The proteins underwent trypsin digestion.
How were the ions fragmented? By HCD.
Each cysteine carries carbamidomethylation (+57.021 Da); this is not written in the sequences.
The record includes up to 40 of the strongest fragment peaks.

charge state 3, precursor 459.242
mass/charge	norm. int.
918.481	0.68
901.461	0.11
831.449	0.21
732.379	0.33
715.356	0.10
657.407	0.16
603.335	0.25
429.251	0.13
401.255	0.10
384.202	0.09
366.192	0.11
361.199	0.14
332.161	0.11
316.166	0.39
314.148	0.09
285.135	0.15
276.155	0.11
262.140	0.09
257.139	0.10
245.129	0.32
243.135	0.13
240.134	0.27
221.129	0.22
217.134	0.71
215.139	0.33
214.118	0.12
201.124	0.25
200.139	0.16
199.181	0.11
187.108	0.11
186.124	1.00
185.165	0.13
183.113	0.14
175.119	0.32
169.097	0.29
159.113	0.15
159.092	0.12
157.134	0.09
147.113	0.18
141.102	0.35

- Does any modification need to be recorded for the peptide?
  Nope.

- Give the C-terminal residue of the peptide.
  The residue is arginine (R).

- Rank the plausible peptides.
  NVPFSVENKWR
Match confidence: very high

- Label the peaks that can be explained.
  186.124: a2; 918.481: y7; 732.379: y5; 175.119: y1; 603.335: y4; 831.449: y6; 361.199: y2; 214.118: b2; 159.092: imm(W); 332.161: int(PFS); 901.461: y7-NH3; 715.356: y5-NH3; 314.148: int(PFS-H2O)